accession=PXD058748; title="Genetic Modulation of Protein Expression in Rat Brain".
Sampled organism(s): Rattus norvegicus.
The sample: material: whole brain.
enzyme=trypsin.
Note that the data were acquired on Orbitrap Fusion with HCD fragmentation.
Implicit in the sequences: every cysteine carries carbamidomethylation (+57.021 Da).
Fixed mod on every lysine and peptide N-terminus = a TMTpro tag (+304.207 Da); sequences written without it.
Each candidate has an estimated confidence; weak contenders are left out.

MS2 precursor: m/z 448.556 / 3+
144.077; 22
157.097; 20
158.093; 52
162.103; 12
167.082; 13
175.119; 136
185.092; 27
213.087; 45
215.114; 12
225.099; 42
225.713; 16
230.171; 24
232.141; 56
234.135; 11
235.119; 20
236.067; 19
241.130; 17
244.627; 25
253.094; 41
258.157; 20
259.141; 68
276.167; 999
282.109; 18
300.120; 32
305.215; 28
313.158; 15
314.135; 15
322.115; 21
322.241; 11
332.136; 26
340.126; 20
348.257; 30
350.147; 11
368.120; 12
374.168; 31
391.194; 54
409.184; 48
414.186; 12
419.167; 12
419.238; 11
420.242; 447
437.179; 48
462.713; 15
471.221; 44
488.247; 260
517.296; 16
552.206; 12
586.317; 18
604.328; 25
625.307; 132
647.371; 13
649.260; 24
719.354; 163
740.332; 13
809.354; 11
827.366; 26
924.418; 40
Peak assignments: y1 175.12 | y2 276.17 | y3 391.19 | y4 488.25 | y4++ 244.63 | y5 625.31 | y5++ 313.16 | y6 740.33 | y7 827.37 | y7++ 414.19 | y8 924.42 | y8++ 462.71 | b1 420.24 | b2 517.30 | b3 604.33 | b4 719.35 | y1-NH3 158.09 | y2-H2O 258.16 | y2-NH3 259.14 | y3-NH3 374.17 | y4-NH3 471.22 | y7-H2O 809.35 | b3-H2O 586.32 | PS-CO internal 157.10 | PS-H2O internal 167.08 | PS internal 185.09 | PD internal 213.09 | DH-CO internal 225.10 | HP internal 235.12 | DH internal 253.09 | PSD-H2O internal 282.11 | PSD internal 300.12 | PDT internal 314.14 | SDH-H2O internal 322.12 | SDH internal 340.13 | DHP internal 350.15 | PSDH internal 437.18 | PSDHPD internal 649.26 | intact tag 305.22
Candidate: DPSDHPDTR 99%
Calculated mass: 1342.6438 Da | Intensity explained: 89% | Source protein: UMP-CMP kinase 2, mitochondrial (Cmpk2, D3ZC63) | Precursor neutral mass: 1342.646 Da